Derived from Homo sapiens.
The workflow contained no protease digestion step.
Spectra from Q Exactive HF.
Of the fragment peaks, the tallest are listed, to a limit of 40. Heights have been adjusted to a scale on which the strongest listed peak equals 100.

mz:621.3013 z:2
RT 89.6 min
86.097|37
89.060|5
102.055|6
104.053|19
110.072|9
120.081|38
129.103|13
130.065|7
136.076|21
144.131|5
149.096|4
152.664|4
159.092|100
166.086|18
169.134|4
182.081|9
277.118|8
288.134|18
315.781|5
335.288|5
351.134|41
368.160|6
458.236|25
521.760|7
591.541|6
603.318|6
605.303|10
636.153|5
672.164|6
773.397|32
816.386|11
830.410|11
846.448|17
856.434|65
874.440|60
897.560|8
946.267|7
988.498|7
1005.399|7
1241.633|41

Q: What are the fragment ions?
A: imm. F (120.081), imm. Y (136.076), imm. W (159.092), y1 (182.081), int(TW) (288.134), y2 (368.160), b4 (458.236), b9-H2O 2+ (521.760), b5 (605.303), b7 (773.397), a8 (846.448), b8-H2O (856.434), b8 (874.440)

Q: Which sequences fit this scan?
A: SRVDFPATWY (confidence 0.99)